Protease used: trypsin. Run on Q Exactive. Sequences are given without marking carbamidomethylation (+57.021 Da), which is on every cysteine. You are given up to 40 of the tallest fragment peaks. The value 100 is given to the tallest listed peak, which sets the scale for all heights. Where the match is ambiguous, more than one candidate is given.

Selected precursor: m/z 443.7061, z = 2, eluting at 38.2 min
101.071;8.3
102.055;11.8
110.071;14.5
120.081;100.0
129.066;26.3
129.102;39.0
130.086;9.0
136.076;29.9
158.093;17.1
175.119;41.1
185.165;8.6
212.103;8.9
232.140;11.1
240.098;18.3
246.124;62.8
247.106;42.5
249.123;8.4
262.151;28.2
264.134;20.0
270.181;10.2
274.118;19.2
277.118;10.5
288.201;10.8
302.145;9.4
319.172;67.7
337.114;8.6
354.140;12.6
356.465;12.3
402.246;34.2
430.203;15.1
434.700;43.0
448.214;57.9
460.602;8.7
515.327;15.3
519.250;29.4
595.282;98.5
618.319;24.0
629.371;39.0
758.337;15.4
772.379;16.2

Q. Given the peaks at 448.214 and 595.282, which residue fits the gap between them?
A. The distance between the peaks is 147.068, which fits the residue mass of phenylalanine (F), 147.068.

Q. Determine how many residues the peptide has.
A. 7 residues long.

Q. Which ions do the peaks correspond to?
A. 175.12 -> y1 | 232.14 -> y2 | 319.17 -> y3 | 448.21 -> y4 | 595.28 -> y5 | 158.09 -> y1-NH3 | 302.15 -> y3-NH3 | 430.20 -> y4-H2O | 274.12 -> b2-H2O | 101.07 -> a1 | 264.13 -> a2 | 434.70 -> p-H2O^2 | 249.12 -> internal-FE-CO | 277.12 -> internal-FE | 102.06 -> imm. E | 120.08 -> imm. F | 136.08 -> imm. Y

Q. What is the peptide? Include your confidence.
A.
#1 QYFESGR	99%

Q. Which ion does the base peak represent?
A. m/z: 120.081 | Ion: imm. F | Description: the immonium ion of phenylalanine

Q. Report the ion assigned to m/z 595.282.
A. The ion at m/z 595.282 is y5, corresponding to the last 5 residues (FESGR), charge 1+.

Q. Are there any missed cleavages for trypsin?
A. No missed sites.

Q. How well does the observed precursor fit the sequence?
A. The m/z calculates to 443.7063, so the error is -0.5 ppm.